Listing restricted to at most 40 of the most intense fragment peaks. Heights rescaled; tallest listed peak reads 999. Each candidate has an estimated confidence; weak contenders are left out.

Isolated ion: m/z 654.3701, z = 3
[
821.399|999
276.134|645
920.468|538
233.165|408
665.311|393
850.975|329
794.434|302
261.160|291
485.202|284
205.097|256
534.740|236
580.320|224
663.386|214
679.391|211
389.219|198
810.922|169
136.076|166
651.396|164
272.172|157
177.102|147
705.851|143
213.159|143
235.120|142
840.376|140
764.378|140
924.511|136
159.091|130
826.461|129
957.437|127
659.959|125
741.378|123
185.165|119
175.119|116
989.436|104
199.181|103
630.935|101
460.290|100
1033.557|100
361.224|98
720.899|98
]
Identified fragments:
- y4, 460.290
- y13^2, 663.386
- y14^2, 720.899
- y15^2, 794.434
- y16^2, 850.975
- y17^2, 924.511
- b2, 261.160
- a2, 233.165
Best match: IFIFDARPSVNAVANKAK
Confidence: 0.90
Close rivals: n/a
PTMs: none; Theoretical neutral mass: 1960.0894 Da; Error: -0.5 ppm; Share of listed intensity explained: 21%; Observed mass: 1960.088 Da
Probably mixed in: GFALVGVGSEASSK [z=2] - b2 205.097, b3 276.134, b4 389.219, y7 665.311, y8 764.378, y9 821.399, y10 920.468, y11 1033.557

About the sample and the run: Sample organism: Mus musculus. NP40 lysis; anti-ARAF immunoprecipitation with protein-A magnetic beads; on-bead trypsin/LysC digestion; C18 StageTip desalting; nanoLC on a 50 cm C18 column; Q Exactive HF-X, data-dependent top-20 HCD, label-free. Proteins were subjected to digestion with trypsin. Instrument and fragmentation method: Q Exactive HF-X, HCD.